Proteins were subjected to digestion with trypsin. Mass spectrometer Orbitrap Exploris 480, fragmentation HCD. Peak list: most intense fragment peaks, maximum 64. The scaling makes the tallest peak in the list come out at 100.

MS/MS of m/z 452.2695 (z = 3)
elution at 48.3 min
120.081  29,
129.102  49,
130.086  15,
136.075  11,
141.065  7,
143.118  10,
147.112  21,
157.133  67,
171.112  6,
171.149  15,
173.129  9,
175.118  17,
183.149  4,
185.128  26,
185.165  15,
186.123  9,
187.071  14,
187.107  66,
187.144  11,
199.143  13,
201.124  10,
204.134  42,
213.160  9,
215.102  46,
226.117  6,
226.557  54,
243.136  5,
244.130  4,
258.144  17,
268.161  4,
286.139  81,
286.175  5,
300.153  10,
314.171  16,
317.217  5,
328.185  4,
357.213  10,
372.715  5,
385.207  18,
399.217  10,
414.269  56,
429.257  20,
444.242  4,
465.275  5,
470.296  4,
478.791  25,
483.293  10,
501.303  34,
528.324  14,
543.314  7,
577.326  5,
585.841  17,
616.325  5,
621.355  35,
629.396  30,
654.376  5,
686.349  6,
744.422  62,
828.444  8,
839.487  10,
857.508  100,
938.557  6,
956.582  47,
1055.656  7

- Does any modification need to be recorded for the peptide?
  No modification to report.

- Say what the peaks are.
  147.112 (y1); 204.134 (y2); 317.217 (y3); 414.269 (y4); 501.303 (y5); 629.396 (y6); 744.422 (y7); 372.715 (y7++); 857.508 (y8); 429.257 (y8++); 956.582 (y9); 478.791 (y9++); 528.324 (y10++); 585.841 (y11++); 621.355 (y12++); 185.128 (b2); 300.153 (b3); 129.102 (y1-H2O); 130.086 (y1-NH3); 186.123 (y2-H2O); 187.107 (y2-NH3); 483.293 (y5-H2O); 938.557 (y9-H2O); 577.326 (y11-NH3++); 157.133 (a2); 143.118 (internal LG-CO); 171.112 (internal LG); 171.149 (internal VV-CO); 185.165 (internal VL-CO); 187.071 (internal AD); 199.143 (internal VV); 213.160 (internal VL); 215.102 (internal DV); 244.130 (internal DK); 286.139 (internal ADV); 314.171 (internal DVV); 328.185 (internal VLD); 357.213 (internal LDK); 385.207 (internal ADVV); 444.242 (internal LDKS)

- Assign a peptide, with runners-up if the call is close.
  * IADVVLDKSPLGK - 99%